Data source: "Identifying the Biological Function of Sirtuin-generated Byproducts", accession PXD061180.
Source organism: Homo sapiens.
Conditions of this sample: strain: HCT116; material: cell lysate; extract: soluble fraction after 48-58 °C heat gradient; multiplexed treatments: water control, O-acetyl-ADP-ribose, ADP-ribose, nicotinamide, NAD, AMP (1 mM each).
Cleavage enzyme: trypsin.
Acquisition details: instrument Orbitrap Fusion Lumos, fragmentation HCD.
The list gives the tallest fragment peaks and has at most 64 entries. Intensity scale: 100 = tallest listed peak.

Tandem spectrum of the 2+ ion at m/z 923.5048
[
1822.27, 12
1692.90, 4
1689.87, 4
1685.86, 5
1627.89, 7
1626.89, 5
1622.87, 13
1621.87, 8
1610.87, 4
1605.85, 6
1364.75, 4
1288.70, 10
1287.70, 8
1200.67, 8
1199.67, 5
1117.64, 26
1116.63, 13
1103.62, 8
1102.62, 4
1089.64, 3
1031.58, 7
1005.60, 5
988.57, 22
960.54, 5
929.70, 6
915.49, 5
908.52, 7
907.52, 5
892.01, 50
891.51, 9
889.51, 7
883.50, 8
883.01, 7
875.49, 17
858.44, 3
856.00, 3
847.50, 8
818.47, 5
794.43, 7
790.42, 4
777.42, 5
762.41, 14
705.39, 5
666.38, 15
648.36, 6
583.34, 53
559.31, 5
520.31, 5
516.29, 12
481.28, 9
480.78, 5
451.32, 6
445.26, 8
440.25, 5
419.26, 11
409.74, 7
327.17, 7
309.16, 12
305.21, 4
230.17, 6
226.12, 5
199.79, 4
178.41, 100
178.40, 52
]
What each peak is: y(5) at 559.31 | b(2) at 520.31 | b(4) at 705.39 | b(5) at 818.47 | b(6) at 889.51 | b(7) at 960.54 | b(8) at 1031.58 | b(9) at 1102.62 | b(11) at 1287.70 | cleaved tag at 305.21 | b(11) isotope at 1288.70
Assignment: [TMTpro]-QSNALAAAAANPQTLT
Confidence: 90%
Molecular formula: C72[13C]7H133N21[15N]2O27
Monoisotopic mass: 1844.9917 Da
Observed mass: 1844.995 Da
Order taken from the database: Q1-S2, N3-A4, A10-N11, P12-T16